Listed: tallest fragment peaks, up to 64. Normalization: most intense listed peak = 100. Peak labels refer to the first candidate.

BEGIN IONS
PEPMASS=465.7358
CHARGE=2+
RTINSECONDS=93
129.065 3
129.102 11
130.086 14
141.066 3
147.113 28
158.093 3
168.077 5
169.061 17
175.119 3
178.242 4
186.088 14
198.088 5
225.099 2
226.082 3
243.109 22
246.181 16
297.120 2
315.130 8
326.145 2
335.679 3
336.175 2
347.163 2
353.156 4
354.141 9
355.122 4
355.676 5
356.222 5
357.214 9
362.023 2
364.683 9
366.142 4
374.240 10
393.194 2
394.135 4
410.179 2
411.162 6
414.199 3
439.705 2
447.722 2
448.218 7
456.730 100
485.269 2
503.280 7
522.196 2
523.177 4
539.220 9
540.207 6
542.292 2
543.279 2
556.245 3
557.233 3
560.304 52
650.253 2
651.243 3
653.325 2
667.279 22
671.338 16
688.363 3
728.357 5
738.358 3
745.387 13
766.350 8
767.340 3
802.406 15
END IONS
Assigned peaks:
m/z 147.113: y1
m/z 246.181: y2
m/z 374.240: y3
m/z 503.280: y4
m/z 560.304: y5
m/z 688.363: y6
m/z 745.387: y7
m/z 802.406: y8
m/z 186.088: b2
m/z 243.109: b3
m/z 557.233: b6
m/z 129.102: y1-H2O
m/z 130.086: y1-NH3
m/z 357.214: y3-NH3
m/z 485.269: y4-H2O
m/z 542.292: y5-H2O
m/z 543.279: y5-NH3
m/z 671.338: y6-NH3
m/z 335.679: y6-H2O 2+
m/z 336.175: y6-NH3 2+
m/z 728.357: y7-NH3
m/z 364.683: y7-NH3 2+
m/z 393.194: y8-NH3 2+
m/z 168.077: b2-H2O
m/z 169.061: b2-NH3
m/z 225.099: b3-H2O
m/z 226.082: b3-NH3
m/z 353.156: b4-H2O
m/z 354.141: b4-NH3
m/z 410.179: b5-H2O
m/z 411.162: b5-NH3
m/z 539.220: b6-H2O
m/z 540.207: b6-NH3
m/z 667.279: b7-H2O
m/z 766.350: b8-H2O
m/z 767.340: b8-NH3
m/z 158.093: a2
m/z 456.730: precursor-H2O 2+
m/z 297.120: internal QGE-H2O
m/z 315.130: internal QGE
m/z 414.199: internal GEQV
Possible sequences:
- QGGQGEQVK - 0.99
PTMs: none
Elemental formula: C37H63N13O15
Error: +0.4 ppm
Matched intensity: 86%
Bond coverage: 8 of 8
Residues whose order the peaks leave open: none

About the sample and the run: Origin (species): Moorella thermoacetica ATCC 39073. Recorded for this sample: strain: ATCC 39073. enzyme=trypsin. Mass spectrometer Orbitrap Fusion Lumos, fragmentation HCD.